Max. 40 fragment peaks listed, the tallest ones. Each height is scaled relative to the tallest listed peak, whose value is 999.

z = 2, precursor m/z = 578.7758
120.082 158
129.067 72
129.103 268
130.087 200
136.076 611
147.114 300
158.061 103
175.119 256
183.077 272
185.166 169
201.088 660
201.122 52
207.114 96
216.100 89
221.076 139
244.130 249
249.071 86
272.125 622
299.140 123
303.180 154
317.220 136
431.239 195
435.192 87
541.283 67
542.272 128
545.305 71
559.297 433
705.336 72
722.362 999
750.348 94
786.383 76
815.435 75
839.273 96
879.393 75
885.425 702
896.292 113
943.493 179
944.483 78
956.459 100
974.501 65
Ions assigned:
ion	m/z
int(GA)	129.067
immonium Y	136.076
y1	175.119
b2-H2O	183.077
b2	201.088
a3	244.130
b3	272.125
y3	303.180
y4	431.239
b4	435.192
y5-NH3	542.272
y5	559.297
y6-NH3	705.336
y6	722.362
y7	885.425
y8	956.459
First choice: (+27.99)-TAAYYQQGAR (prob. 0.85)
Modified residues: formylation on the N-terminus | Error: +5.3 ppm | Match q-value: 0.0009

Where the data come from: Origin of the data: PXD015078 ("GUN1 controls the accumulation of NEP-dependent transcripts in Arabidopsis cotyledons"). The analysed material came from Arabidopsis thaliana. Soluble protein extracts from 6-day-old seedlings grown on plates with or without the plastid translation inhibitor lincomycin were analysed by DDA proteomics to find chloroplast transit peptide fragments. Wild type and gun1 mutants were compared; the runs here are wild type (Col-0) only. Sample conditions: strain: Col-0; genotype: wild type; material: seedlings (cotyledons); treatment: none (no lincomycin); time: 6 days after sowing; extract: soluble protein fraction. The digesting enzyme was trypsin. Spectra from Q Exactive.